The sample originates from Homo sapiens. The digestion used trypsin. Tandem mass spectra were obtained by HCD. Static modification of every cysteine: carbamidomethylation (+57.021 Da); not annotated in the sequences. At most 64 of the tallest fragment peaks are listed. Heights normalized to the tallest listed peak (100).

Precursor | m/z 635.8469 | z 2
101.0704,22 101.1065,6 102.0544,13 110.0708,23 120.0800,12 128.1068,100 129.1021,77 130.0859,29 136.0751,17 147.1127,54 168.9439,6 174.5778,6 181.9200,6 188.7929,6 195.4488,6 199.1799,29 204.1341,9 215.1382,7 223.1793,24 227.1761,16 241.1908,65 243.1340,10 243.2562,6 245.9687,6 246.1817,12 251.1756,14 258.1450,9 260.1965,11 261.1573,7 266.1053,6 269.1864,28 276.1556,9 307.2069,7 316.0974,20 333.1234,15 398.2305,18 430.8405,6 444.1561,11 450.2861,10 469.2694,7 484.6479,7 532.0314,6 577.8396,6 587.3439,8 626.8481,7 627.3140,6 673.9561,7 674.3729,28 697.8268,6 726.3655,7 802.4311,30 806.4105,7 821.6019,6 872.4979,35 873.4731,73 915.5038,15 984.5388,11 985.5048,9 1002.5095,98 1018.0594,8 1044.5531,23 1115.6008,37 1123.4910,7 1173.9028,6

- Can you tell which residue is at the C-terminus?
  K (lysine).

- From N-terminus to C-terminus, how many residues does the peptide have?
  The peptide is 10 residues long.

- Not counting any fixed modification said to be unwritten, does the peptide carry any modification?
  Yes, acetylation on the N-terminus.

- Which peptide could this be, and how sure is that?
  1) [+42.0106]-LLEAQSHFRK, probability 99%

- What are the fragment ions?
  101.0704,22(imm. Q) 101.1065,6(imm. K) 102.0544,13(imm. E) 110.0708,23(imm. H) 120.0800,12(imm. F) 128.1068,100(a(1)) 129.1021,77(y(1)-H2O) 130.0859,29(y(1)-NH3) 136.0751,17(unknown) 147.1127,54(y(1)) 168.9439,6(unknown) 174.5778,6(unknown) 181.9200,6(unknown) 188.7929,6(unknown) 195.4488,6(unknown) 199.1799,29(unknown) 204.1341,9(unknown) 215.1382,7(int(LE-CO)) 223.1793,24(unknown) 227.1761,16(unknown) 241.1908,65(a(2)) 243.1340,10(int(LE)) 243.2562,6(unknown) 245.9687,6(unknown) 246.1817,12(unknown) 251.1756,14(b(2)-H2O) 258.1450,9(unknown) 260.1965,11(unknown) 261.1573,7(unknown) 266.1053,6(unknown) 269.1864,28(b(2)) 276.1556,9(unknown) 307.2069,7(unknown) 316.0974,20(unknown) 333.1234,15(unknown) 398.2305,18(b(3)) 430.8405,6(unknown) 444.1561,11(unknown) 450.2861,10(y(3)) 469.2694,7(b(4)) 484.6479,7(unknown) 532.0314,6(unknown) 577.8396,6(unknown) 587.3439,8(y(4)) 626.8481,7(parent-H2O^2+) 627.3140,6(unknown) 673.9561,7(unknown) 674.3729,28(y(5)) 697.8268,6(unknown) 726.3655,7(unknown) 802.4311,30(y(6)) 806.4105,7(unknown) 821.6019,6(unknown) 872.4979,35(unknown) 873.4731,73(y(7)) 915.5038,15(unknown) 984.5388,11(unknown) 985.5048,9(unknown) 1002.5095,98(y(8)) 1018.0594,8(unknown) 1044.5531,23(unknown) 1115.6008,37(y(9)) 1123.4910,7(unknown) 1173.9028,6(unknown)

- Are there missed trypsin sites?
  Cleavage was missed after R9, for a total of 1.

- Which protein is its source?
  Spectrin alpha chain, non-erythrocytic 1 (SPTAN1, Q13813), residues 2079 to 2088.

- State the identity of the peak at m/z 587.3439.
  That peak, m/z 587.3439, is y(4): the last 4 residues (HFRK), charge 1+.